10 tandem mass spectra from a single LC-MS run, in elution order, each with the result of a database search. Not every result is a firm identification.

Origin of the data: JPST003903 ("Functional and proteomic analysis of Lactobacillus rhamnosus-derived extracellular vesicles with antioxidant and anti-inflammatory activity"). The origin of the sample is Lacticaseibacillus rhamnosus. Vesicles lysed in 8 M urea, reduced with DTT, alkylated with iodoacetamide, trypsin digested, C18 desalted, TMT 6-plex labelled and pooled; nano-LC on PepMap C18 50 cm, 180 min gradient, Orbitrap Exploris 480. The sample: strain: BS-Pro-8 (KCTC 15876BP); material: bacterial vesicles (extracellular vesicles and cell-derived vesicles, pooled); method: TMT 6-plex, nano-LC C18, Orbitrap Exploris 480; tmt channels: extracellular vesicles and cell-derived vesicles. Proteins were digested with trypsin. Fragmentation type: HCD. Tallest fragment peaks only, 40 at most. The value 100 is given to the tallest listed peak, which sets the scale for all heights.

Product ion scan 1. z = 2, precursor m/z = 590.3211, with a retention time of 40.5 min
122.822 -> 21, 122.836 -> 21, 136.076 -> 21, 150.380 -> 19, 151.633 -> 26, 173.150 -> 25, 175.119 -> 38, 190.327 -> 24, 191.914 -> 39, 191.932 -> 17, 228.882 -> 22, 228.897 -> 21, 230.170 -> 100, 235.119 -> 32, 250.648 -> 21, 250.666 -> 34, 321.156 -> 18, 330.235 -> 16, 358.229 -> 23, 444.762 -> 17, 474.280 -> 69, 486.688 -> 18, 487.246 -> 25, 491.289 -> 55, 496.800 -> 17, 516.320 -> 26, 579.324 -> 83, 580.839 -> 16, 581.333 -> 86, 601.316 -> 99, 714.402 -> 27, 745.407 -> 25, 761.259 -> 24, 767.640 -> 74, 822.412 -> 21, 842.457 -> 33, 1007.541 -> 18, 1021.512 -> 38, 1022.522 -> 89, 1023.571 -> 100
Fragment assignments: 136.076: imm Y; 175.119: y1; 230.170: whole tag; 321.156: y2-NH3; 330.235: a1; 358.229: b1; 579.324: y4; 601.316: b4; 714.402: b5; 822.412: y7; 842.457: b6
What it could be:
* [TMT6plex]-QGADLQYR (0.75)
* none of these (0.25)

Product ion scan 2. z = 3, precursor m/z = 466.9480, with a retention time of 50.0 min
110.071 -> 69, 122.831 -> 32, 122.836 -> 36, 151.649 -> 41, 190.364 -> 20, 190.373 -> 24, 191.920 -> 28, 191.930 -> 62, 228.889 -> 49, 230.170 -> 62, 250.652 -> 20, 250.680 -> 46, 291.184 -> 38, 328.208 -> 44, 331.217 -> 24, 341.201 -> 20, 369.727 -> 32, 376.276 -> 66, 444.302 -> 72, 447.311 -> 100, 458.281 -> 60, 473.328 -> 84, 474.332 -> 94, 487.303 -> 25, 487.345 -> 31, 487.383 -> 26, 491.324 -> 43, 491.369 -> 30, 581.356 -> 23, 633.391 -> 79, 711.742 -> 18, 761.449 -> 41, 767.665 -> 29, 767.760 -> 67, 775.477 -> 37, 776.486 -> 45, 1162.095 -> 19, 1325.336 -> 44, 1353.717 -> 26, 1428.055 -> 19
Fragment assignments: 110.071: imm H; 230.170: whole tag; 291.184: b3^2; 331.217: b1; 376.276: y1; 444.302: b2; 447.311: y2; 581.356: b3; 633.391: y3; 761.449: y4
What it could be:
* [TMT6plex]-TIHGQWAK[TMT6plex] (0.98)
Mass error: +2.6 ppm
Backbone bonds with an ion: 7 of 7
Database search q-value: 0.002
Order taken from the database: none

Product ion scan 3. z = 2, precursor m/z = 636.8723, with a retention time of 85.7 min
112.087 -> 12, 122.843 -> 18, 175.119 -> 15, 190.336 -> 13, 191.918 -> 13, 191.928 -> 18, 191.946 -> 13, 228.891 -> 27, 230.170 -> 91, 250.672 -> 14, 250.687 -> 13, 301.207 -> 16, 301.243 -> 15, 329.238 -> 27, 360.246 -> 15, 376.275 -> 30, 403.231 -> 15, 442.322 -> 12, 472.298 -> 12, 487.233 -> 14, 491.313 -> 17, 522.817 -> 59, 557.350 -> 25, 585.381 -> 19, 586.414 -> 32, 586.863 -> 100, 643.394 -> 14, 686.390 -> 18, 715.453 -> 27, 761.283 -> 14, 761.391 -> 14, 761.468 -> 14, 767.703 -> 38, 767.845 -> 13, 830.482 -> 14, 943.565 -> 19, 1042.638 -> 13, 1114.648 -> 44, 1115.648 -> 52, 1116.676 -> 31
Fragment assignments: nothing assigned
What it could be: unassigned

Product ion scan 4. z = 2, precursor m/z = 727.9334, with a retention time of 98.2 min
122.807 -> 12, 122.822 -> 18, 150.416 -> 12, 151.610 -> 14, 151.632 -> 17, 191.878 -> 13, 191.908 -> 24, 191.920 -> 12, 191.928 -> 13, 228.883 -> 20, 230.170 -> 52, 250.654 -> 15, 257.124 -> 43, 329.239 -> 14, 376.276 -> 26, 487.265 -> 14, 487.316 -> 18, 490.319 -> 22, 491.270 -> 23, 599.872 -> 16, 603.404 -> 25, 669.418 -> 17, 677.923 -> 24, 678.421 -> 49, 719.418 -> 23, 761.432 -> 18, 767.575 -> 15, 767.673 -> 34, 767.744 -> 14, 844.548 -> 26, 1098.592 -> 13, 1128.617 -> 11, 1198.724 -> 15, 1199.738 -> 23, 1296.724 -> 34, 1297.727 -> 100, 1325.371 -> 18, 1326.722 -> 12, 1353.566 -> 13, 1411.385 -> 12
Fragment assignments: nothing assigned
What it could be: not identified

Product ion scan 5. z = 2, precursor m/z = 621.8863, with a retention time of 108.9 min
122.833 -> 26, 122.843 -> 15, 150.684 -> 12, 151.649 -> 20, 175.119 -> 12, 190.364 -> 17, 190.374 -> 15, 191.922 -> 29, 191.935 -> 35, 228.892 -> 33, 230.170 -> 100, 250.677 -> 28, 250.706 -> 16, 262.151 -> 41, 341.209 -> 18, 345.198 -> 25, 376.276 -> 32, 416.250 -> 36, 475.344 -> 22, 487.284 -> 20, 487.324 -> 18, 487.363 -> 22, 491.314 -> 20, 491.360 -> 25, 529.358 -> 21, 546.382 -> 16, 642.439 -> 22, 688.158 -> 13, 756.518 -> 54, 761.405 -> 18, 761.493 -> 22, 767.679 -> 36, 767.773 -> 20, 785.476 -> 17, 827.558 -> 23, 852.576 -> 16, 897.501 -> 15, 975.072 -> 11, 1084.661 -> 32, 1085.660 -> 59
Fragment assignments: 175.119: y1; 230.170: whole tag; 262.151: y2; 529.358: b3; 642.439: b4; 852.576: b6
What it could be:
* [TMT6plex]-SLVLPIESR (0.80)
* none of these (0.20)

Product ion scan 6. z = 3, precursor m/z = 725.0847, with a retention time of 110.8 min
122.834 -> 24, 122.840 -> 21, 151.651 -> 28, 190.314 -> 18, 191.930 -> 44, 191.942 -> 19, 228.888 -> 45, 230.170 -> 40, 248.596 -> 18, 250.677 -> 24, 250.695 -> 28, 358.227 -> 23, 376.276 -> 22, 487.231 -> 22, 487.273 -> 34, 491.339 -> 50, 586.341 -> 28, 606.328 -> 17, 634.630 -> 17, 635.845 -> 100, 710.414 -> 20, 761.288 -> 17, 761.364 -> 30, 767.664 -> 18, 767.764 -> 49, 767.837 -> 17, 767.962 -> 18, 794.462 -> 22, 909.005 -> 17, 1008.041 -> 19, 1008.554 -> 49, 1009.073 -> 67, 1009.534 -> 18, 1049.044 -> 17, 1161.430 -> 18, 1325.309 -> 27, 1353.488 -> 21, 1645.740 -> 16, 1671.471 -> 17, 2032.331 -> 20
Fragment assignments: 230.170: whole tag; 358.227: b1; 376.276: y1; 586.341: b3; 794.462: y13^2
What it could be:
* [TMT6plex]-QIDGVIAGMSITPERK[TMT6plex] (0.30)
* none of these (0.70)

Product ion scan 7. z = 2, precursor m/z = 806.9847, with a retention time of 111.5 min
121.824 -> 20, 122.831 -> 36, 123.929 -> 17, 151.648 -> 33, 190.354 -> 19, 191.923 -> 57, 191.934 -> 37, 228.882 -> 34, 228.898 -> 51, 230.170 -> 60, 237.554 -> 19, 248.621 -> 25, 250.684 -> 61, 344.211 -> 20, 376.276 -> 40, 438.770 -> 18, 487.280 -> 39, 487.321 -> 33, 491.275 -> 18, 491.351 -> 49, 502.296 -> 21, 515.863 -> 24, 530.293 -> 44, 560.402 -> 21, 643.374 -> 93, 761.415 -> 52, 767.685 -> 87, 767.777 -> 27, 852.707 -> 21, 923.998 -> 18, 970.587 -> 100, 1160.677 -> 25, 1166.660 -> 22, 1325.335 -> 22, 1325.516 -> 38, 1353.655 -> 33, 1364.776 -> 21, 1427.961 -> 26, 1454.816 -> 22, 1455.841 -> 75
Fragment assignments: 230.170: whole tag; 344.211: b2; 376.276: y1; 502.296: a3; 530.293: b3; 560.402: y3; 643.374: b4; 970.587: y7; 1166.660: b9
What it could be:
* [TMT6plex]-GGWLPNAQLAK[TMT6plex] (0.80)
* none of these (0.20)

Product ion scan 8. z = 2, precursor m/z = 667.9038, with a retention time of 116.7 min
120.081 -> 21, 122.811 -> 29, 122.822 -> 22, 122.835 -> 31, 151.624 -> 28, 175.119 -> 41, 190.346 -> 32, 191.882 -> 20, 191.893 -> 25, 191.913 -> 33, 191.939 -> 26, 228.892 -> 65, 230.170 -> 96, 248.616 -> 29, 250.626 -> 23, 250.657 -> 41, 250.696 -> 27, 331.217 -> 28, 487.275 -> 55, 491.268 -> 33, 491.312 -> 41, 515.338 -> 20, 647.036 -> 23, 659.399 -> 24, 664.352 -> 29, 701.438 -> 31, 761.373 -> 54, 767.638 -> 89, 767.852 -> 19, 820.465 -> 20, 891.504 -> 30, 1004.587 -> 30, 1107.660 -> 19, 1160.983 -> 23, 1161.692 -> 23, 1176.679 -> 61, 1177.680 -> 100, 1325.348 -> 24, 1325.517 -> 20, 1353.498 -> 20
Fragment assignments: 120.081: imm F; 175.119: y1; 230.170: whole tag; 331.217: b1; 515.338: b3; 701.438: b5; 820.465: y7; 891.504: y8; 1004.587: y9
What it could be:
* [TMT6plex]-TLAVSFAQLR (0.85)
* none of these (0.15)
Mass error: +0.7 ppm
Backbone bonds with an ion: 5 of 9
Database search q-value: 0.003
Order taken from the database: V4-S5, F6-L9

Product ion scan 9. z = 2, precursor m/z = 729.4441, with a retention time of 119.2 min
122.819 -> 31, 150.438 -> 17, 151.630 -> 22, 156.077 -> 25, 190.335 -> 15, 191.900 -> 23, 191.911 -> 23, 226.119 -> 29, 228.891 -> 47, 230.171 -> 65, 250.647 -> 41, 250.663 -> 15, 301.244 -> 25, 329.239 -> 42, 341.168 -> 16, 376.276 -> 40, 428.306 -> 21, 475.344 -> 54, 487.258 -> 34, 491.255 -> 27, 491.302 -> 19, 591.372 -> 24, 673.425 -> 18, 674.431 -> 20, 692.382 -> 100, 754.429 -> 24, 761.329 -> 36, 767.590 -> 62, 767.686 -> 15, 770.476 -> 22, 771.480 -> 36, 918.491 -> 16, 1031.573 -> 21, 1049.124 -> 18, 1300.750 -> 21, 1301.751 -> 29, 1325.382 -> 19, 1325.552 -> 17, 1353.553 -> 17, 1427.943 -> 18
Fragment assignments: 230.171: whole tag; 301.244: a1; 329.239: b1; 376.276: y1; 428.306: b2; 591.372: b3; 754.429: y5
What it could be:
* [TMT6plex]-VVYLGSFSK[TMT6plex] (0.70)
* none of these (0.30)

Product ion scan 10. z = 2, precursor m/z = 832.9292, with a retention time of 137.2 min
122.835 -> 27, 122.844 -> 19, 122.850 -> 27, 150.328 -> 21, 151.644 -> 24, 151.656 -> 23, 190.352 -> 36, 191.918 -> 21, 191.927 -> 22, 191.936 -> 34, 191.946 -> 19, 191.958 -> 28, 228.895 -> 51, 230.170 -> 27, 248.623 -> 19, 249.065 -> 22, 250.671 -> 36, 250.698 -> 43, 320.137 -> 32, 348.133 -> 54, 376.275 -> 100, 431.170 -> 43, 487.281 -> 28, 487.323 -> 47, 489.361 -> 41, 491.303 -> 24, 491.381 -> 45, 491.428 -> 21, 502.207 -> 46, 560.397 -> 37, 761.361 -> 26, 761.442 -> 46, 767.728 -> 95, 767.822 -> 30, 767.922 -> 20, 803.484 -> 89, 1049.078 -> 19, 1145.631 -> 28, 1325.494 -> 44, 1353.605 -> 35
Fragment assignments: nothing assigned
What it could be: not identified